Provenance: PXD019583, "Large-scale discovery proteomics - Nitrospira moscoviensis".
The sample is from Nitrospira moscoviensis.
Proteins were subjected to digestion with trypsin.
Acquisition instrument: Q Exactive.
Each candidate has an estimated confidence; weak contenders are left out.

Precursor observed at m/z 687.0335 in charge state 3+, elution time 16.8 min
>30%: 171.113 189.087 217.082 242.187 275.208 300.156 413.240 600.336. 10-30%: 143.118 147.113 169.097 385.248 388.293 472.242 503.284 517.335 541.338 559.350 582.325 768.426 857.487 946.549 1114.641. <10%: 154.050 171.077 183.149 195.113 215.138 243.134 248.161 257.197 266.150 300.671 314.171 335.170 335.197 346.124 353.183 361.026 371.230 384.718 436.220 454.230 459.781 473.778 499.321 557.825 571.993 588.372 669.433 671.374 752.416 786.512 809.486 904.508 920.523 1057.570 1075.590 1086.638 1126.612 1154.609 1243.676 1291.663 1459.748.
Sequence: SEEPIELRTVHPAPPASTK (prob. 99%)
Modified residues: none; Chemical formula: C90H147N25O30; Mass error: +2.0 ppm; Intensity explained: 40%; Bonds covered: 11 of 18; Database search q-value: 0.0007; Taxon: Nitrospira moscoviensis; Precursor neutral mass: 2058.079 Da
Ion assignments: y6 = 600.336, b2 = 217.082, a2 = 189.087, y8 = 768.426, y1 = 147.113, y6-H2O = 582.325, y16²⁺ = 857.487, y5 = 503.284, y6²⁺ = 300.671, PAP internal = 266.150, b10 = 1154.609, y7 = 671.374, b3 = 346.124, PPAS internal = 353.183, b11 = 1291.663, y8²⁺ = 384.718, a10 = 1126.612, y2 = 248.161, PPAST internal = 454.230, b13 = 1459.748, y3 = 335.197, y14²⁺ = 752.416, y16³⁺ = 571.993